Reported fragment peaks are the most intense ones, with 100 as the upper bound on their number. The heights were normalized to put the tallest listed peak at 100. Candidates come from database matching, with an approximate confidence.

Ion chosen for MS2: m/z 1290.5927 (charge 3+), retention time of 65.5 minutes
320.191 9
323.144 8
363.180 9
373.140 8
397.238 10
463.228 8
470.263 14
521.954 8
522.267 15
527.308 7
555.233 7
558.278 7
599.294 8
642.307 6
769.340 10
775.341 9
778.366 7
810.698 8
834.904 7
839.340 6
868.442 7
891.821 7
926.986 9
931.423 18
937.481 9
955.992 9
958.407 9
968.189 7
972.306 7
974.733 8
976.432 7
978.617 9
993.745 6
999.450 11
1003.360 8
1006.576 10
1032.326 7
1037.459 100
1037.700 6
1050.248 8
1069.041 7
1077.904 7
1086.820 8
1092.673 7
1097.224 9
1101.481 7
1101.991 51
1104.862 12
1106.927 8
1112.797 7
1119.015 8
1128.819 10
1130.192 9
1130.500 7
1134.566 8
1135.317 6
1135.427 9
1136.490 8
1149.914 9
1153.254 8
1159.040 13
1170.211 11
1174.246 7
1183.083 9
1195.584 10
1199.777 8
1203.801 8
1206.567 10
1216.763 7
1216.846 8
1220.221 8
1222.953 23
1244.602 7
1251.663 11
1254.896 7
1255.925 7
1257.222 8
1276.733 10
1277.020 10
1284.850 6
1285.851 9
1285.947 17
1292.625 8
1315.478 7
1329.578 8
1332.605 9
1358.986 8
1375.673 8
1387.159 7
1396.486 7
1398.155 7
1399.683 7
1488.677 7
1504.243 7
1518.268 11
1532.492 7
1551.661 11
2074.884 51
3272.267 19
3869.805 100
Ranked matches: {"NLELSPEGEEQESLLQPDQPSPEFTFQYDPSYR": "60%"}
Measured neutral mass: 3868.756 Da
Peak labels:
y17++ 1037.459
y15++ 931.423
y4+ 522.267
b4+ 470.263
y12++ 775.341
y18++ 1101.481

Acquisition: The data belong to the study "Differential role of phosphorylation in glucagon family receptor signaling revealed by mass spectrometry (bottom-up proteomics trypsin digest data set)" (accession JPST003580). Material from Homo sapiens was analysed. Experimental condition: strain: FreeStyle 293-F; material: cells; treatment: glucagon (1-29); dose: 1 µM; time: 10 min. Digestion was done with trypsin.